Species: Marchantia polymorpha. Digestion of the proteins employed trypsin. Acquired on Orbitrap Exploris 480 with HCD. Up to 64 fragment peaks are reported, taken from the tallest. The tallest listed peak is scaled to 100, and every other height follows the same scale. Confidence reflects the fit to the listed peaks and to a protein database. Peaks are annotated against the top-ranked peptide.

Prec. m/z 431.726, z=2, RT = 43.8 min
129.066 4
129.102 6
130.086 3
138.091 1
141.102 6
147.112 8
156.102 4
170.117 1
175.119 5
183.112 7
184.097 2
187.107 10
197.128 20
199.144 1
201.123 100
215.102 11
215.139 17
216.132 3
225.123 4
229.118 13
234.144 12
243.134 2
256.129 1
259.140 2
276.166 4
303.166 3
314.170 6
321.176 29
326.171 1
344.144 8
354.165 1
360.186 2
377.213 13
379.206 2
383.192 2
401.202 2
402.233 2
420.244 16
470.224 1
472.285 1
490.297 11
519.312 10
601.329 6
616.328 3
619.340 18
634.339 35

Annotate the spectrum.
y1 147.11, y2 234.14, y3 321.18, y4 420.24, y5 519.31, y6 634.34, b2 229.12, b3 344.14, y1-H2O 129.10, y1-NH3 130.09, y2-H2O 216.13, y3-H2O 303.17, y4-H2O 402.23, y6-H2O 616.33, a2 201.12, internal VS 187.11, internal VV 199.14, internal DV 215.10, internal DVV 314.17, internal DVVS 401.20

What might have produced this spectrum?
DLDVVSSK
Certainty: good, 90%
Also possible: none

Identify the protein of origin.
Uncharacterized protein (AXG93_938s1040, A0A176VRJ9), residues 1461 to 1468; it is shared, with other genes numbering 1.

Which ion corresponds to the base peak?
That's a2 at m/z 201.123, in other words the first 2 residues (DL), charge 1+, minus CO.

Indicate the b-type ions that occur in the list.
b2 and b3.